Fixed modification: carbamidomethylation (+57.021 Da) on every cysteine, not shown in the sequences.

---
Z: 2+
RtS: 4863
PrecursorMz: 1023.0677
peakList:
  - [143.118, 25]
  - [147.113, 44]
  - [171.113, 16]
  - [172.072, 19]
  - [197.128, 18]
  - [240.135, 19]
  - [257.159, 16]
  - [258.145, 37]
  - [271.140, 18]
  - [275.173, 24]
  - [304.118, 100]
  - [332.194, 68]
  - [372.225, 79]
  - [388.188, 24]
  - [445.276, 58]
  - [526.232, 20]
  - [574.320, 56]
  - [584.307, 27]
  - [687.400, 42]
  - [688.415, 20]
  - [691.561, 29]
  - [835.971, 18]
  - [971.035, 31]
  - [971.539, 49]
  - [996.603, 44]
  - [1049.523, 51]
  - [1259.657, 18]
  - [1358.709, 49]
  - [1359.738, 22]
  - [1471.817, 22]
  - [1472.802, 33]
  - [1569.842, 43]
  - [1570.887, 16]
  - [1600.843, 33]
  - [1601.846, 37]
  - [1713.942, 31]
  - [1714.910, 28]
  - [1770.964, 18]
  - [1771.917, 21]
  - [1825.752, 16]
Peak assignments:
int LG-CO	143.118
y1	147.113
int LG	171.113
y2-H2O	257.159
y2-NH3	258.145
y2	275.173
y3	332.194
y4	445.276
y5	574.320
y6	687.400
y9	996.603
b9	1049.523
b11	1259.657
b12	1358.709
b13	1471.817
b14	1600.843
b14 isotope	1601.846
b15	1713.942
b16	1770.964
Interpretation: IFDTSLTRDPLVIELGQK [highly likely, 90%]
Molecular formula: C92H153N23O29
Protein: Peptidyl-prolyl cis-trans isomerase FKBP11 (FKBP11, Q2YDL5)
Measured neutral mass: 2044.121 Da

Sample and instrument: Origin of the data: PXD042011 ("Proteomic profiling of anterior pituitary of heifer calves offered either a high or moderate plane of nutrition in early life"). organism=Bos taurus. Frozen pituitary tissue was bead-homogenised and the protein extracted, then digested with the PreOmics iST kit. Label-free LC-MS/MS used an M-Class UPLC coupled to a Q Exactive HF-X in random order. Proteins were quantified with MaxQuant. Sample conditions: material: anterior pituitary; time: 21 weeks of age. Digestion protease: trypsin. Method used for fragmentation: HCD.